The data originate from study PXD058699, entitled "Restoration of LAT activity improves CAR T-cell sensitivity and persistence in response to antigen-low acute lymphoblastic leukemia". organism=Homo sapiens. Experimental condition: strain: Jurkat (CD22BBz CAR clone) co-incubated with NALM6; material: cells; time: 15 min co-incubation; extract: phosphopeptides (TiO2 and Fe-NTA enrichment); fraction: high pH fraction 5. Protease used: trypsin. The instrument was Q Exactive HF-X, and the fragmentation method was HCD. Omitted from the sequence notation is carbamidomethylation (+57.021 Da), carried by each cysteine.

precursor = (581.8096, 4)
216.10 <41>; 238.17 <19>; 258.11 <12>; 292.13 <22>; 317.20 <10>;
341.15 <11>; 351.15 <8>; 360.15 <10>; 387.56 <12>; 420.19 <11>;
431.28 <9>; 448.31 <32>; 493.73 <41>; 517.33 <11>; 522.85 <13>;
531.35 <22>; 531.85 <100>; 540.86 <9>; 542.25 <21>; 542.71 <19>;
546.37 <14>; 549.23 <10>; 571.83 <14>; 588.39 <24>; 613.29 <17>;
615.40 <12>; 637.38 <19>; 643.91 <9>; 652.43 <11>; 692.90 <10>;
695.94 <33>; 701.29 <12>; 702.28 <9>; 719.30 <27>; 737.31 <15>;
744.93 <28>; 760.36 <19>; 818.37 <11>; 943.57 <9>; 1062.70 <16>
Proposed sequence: YQQETSVSQLPGR(+6)PK(+4)S(ph)PLSK(+4) - almost certain
Theoretical neutral mass: 2323.2120 Da
Intensity explained: 68%
Bonds covered: 9 of 19
Measured neutral mass: 2323.209 Da
Order taken from the database: Y1-Q2, T5-S6, S8-Q9, P11-S16, P17-L18, S19-K20
Assignments:
238.17,y2
448.31,y4
387.56,y10^3
637.38,y11^2
744.93,y13^2
292.13,b2
420.19,b3
549.23,b4
737.31,b6
431.28,y4-NH3
517.33,y5-H3PO4
1062.70,y10-H3PO4
531.85,y10-H3PO4^2
571.83,y10-H2O^2
588.39,y11-H3PO4^2
652.43,y12-H3PO4^2
692.90,y12-NH3^2
695.94,y13-H3PO4^2
719.30,b6-H2O
818.37,b7-H2O
216.10,int(SQ)
258.11,int(QE)
317.20,int(PGR(+6))
546.37,int(PGR(+6)PK(+4))